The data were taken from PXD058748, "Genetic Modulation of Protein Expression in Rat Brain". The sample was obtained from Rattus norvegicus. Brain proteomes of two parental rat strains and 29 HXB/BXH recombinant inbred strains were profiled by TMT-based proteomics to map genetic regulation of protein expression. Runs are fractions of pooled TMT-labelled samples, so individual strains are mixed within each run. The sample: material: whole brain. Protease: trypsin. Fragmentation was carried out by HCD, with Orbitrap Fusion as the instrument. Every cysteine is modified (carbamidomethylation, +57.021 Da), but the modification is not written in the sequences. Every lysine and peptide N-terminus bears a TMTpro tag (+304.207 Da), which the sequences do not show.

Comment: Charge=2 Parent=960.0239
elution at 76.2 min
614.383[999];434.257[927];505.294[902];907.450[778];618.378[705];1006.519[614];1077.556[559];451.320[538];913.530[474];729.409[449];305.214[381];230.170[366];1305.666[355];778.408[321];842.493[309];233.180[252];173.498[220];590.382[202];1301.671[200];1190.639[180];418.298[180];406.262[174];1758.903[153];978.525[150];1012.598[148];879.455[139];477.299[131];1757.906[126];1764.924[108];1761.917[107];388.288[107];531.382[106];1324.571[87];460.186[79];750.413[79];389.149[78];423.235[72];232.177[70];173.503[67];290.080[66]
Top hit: EAICEVALDYK
Probability: 99%
Modifications: only the fixed ones
Elemental formula: C73[13C]14H141N15[15N]4O26S
Error: -1.8 ppm
Bonds covered: 10 of 10
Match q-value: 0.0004
Source protein: Spectrin beta chain (Sptbn1, A6JQC5)
Residues: 2258-2268
Neutral mass: 1918.033 Da
Residues whose order the peaks leave open: none
Peak identities:
614.383[999] [y2];434.257[927] [b1];505.294[902] [b2];907.450[778] [b5];618.378[705] [b3];1006.519[614] [b6];1077.556[559] [b7];451.320[538] [y1];913.530[474] [y5];729.409[449] [y3];305.214[381] [intact tag];230.170[366] [n/a];1305.666[355] [b9];778.408[321] [b4];842.493[309] [y4];233.180[252] [n/a];173.498[220] [n/a];590.382[202] [a3];1301.671[200] [y8];1190.639[180] [b8];418.298[180] [n/a];406.262[174] [a1];1758.903[153] [n/a];978.525[150] [a6];1012.598[148] [y6];879.455[139] [a5];477.299[131] [a2];1757.906[126] [n/a];1764.924[108] [n/a];1761.917[107] [n/a];388.288[107] [n/a];531.382[106] [n/a];1324.571[87] [n/a];460.186[79] [internal-CEVA];750.413[79] [a4];389.149[78] [internal-CEV];423.235[72] [n/a];232.177[70] [n/a];173.503[67] [n/a];290.080[66] [internal-CE]